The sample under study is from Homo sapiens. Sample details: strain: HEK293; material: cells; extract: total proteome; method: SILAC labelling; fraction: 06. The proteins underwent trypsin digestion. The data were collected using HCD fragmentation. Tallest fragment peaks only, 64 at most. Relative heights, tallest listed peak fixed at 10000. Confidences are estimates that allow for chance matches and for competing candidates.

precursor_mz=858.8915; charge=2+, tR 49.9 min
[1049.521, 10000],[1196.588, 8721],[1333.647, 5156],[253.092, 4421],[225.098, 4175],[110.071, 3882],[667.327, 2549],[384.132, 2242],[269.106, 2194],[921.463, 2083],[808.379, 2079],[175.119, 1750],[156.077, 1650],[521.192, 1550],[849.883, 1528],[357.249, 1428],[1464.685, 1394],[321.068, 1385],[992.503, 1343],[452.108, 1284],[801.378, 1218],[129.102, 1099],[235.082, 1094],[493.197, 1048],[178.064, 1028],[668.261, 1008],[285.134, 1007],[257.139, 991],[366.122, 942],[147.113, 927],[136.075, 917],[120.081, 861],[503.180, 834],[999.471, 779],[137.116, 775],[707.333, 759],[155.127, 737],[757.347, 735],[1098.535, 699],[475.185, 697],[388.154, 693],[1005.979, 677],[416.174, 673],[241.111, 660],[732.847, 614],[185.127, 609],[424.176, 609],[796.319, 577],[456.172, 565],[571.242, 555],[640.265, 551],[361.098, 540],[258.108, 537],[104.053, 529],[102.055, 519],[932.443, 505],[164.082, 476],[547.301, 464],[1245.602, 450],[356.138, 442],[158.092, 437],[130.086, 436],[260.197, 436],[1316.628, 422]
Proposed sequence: N(+0.98)HMHFGAITC(+57.02)AMGIR (prob. 0.99)
Mods: deamidation on N1 and carbamidomethylation on C10; Precursor error: -0.6 ppm; Explained intensity: 77%; Cleavages seen: 11 of 14; Protein: FACT complex subunit SPT16 (SUPT16H, Q9Y5B9); Neutral mass: 1715.768 Da
Labelled peaks:
[1049.521, 10000] y10,[1196.588, 8721] y11,[1333.647, 5156] y12,[253.092, 4421] b2,[225.098, 4175] a2,[110.071, 3882] immonium H,[667.327, 2549] y12 2+,[384.132, 2242] b3,[269.106, 2194] int(HM),[921.463, 2083] y8,[808.379, 2079] y7,[175.119, 1750] y1,[156.077, 1650] ?,[521.192, 1550] b4,[849.883, 1528] precursor-H2O 2+,[357.249, 1428] ?,[1464.685, 1394] y13,[321.068, 1385] ?,[992.503, 1343] y9,[452.108, 1284] ?,[801.378, 1218] y14 2+,[129.102, 1099] ?,[235.082, 1094] b2-H2O,[493.197, 1048] a4,[178.064, 1028] ?,[668.261, 1008] b5,[285.134, 1007] int(HF),[257.139, 991] int(HF-CO),[366.122, 942] b3-H2O,[147.113, 927] ?,[136.075, 917] ?,[120.081, 861] immonium F,[503.180, 834] b4-H2O,[999.471, 779] ?,[137.116, 775] ?,[707.333, 759] y6,[155.127, 737] ?,[757.347, 735] ?,[1098.535, 699] ?,[475.185, 697] ?,[388.154, 693] ?,[1005.979, 677] ?,[416.174, 673] int(MHF),[241.111, 660] int(HM-CO),[732.847, 614] y13 2+,[185.127, 609] int(AI),[424.176, 609] ?,[796.319, 577] b7,[456.172, 565] ?,[571.242, 555] ?,[640.265, 551] a5,[361.098, 540] ?,[258.108, 537] ?,[104.053, 529] immonium M,[102.055, 519] ?,[932.443, 505] ?,[164.082, 476] ?,[547.301, 464] y5,[1245.602, 450] ?,[356.138, 442] a3,[158.092, 437] y1-NH3,[130.086, 436] ?,[260.197, 436] ?,[1316.628, 422] y12-NH3